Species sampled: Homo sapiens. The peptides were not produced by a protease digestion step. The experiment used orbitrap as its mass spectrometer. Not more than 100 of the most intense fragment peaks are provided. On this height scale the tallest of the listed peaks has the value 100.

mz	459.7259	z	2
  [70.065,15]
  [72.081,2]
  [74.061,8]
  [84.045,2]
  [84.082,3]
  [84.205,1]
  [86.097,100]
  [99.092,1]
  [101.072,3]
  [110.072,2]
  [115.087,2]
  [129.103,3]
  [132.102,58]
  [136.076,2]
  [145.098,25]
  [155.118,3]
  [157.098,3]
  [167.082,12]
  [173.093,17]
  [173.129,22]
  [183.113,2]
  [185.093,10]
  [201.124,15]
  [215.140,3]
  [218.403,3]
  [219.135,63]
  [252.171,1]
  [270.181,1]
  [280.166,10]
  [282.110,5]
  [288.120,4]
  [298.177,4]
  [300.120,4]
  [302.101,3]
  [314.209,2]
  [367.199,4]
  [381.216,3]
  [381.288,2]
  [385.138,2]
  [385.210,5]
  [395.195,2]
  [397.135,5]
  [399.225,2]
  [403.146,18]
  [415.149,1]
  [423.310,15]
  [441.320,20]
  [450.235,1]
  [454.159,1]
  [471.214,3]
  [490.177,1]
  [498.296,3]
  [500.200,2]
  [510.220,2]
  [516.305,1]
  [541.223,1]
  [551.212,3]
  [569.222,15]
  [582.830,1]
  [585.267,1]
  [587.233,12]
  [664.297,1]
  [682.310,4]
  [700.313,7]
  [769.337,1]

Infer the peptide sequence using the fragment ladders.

Precursor: m/z 459.7259; charge: 2+; neutral mass: 917.437 Da.

y series, read from the C-terminus, starting from water plus a proton (19.018):
y1 132.102: +113.084 = L/I
y2 219.135: +87.033 = S
y(n) 516.305: +297.170 = an unread stretch
Last y ion to whole peptide (MH+): 402.14 = an unread stretch

Starting from a proton (1.007), the b series reads from the N-terminus:
b2 173.093: +172.086 = possibly A + T (order not shown)
b3 288.120: +115.027 = D
b4 403.146: +115.026 = D
b5 500.200: +97.054 = P
b6 587.233: +87.033 = S
b7 700.313: +113.080 = L/I
What remains between the final b ion and the whole peptide (MH+, less water)? 200.12 = possibly L/I + S, or T + V (order not shown)

Partial sequence: [172.086 Da]DDPSLSL. Leu and Ile weigh the same, so both are written L.

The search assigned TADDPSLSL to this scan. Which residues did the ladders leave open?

172.086 = TA (calculated 172.085)
Total: 917.434 Da calculated, 917.437 Da from the precursor.

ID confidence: near certain, 99%
What each peak is: y1 +L at 132.102; y2 +S at 219.135; y5 +PSL at 516.305; b2 +TA at 173.093; b3 +D at 288.120; b4 +D at 403.146; b5 +P at 500.200; b6 +S at 587.233; b7 +L at 700.313; y2-H2O at 201.124; y3-H2O at 314.209; y5-H2O at 498.296; b4-H2O at 385.138; b6-H2O at 569.222; b7-H2O at 682.310; b8-H2O at 769.337; a1 at 74.061; a2 at 145.098; internal-PS-CO at 157.098; internal-PS-H2O at 167.082; internal-PS at 185.093; internal-PSL-H2O at 280.166; internal-DPS-H2O at 282.110; internal-PSL at 298.177; internal-DPS at 300.120; internal-ADD at 302.101; internal-PSLS at 385.210; internal-DDPS at 415.149; P immonium at 70.065; L/I immonium at 86.097